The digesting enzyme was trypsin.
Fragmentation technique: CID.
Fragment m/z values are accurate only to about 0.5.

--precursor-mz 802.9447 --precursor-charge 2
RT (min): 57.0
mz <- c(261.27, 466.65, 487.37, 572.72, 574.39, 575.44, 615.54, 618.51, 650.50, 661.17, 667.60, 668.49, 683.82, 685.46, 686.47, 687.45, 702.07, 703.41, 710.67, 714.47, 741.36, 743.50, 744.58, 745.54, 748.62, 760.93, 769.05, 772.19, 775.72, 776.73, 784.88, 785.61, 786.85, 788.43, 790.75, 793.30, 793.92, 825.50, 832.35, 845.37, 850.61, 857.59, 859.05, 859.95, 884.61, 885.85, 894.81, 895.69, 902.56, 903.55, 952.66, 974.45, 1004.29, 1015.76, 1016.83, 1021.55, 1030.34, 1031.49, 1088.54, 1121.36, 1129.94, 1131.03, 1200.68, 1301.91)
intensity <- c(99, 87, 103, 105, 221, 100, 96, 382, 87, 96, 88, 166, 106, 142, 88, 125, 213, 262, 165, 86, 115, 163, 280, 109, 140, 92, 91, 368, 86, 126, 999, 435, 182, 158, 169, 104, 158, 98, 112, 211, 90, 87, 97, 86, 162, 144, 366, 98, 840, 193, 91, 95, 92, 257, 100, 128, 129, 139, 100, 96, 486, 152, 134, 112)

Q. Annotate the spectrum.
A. y2 261.27, y4 487.37, y5 574.39, y5 isotope 575.44, b7-H2O 685.46, y6 687.45, y14^2 702.07, b7 703.41, y7 744.58, y7 isotope 745.54, precursor-H2O^2 793.92, y8 845.37, y9-H2O 884.61, y9 902.56, y9 isotope 903.55, y10 1015.76, y10 isotope 1016.83, b11 1031.49, y11 1129.94, y11 isotope 1131.03, y12 1200.68, y13 1301.91

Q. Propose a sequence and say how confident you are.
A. TTTTANLGTGLSLLNK (0.99)

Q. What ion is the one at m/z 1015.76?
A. m/z: 1015.76 | Ion: y10 | Description: the last 10 residues (LGTGLSLLNK), charge 1+

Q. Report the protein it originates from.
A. Septum site-determining protein MinD (SAMN02745229_01684, A0A1M5YT35, Butyrivibrio fibrisolvens), residues 17 to 32.

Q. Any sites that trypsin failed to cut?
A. No missed cleavages.